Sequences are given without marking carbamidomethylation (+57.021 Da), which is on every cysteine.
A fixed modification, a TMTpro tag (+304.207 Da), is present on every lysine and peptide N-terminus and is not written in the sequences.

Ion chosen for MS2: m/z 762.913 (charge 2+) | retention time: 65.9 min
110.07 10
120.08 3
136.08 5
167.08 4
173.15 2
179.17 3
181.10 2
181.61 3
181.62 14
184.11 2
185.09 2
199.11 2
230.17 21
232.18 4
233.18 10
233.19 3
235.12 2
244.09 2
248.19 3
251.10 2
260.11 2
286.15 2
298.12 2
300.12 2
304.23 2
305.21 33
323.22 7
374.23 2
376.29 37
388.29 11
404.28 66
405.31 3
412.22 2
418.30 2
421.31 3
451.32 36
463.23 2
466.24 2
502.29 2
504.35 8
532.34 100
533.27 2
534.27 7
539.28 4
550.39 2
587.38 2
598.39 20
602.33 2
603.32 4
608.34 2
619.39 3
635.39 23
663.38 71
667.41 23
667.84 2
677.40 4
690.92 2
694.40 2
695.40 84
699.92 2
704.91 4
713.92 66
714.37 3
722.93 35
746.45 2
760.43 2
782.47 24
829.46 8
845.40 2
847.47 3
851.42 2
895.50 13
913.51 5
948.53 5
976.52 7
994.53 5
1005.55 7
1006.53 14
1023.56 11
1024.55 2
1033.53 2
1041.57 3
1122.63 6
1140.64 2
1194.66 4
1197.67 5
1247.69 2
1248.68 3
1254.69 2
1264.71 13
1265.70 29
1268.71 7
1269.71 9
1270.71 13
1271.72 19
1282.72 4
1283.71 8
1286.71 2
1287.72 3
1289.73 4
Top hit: VQMPS[+79.9663]FK
Estimated confidence: firm, 99%
Mods: phosphorylation on S5
Molecular formula: C54[13C]14H112N11[15N]4O19PS
Explained intensity: 51%
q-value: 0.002
Measured neutral mass: 1523.811 Da
Stretches of unproven order: none
Identified fragments: {"451.32": "y1", "598.39": "y2", "404.28": "b1", "532.34": "b2", "663.38": "b3", "760.43": "b4", "667.41": "y3-H3PO4", "895.50": "y5-H3PO4", "1023.56": "y6-H3PO4", "829.46": "b5-H3PO4", "976.52": "b6-H3PO4", "376.29": "a1", "504.35": "a2", "635.39": "a3", "713.92": "precursor-H3PO4++", "260.11": "int QM", "120.08": "imm F", "305.21": "intact tag"}

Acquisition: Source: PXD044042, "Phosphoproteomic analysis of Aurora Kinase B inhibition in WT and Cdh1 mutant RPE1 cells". The sample comes from Homo sapiens. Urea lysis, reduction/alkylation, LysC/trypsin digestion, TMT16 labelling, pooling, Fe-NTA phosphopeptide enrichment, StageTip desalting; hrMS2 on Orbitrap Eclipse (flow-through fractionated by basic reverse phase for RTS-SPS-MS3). Recorded for this sample: strain: RPE1; material: cells; tmt mix: wild type and Cdh1 mutant, barasertib and untreated. The protease here was trypsin. Measured on Orbitrap Eclipse (HCD).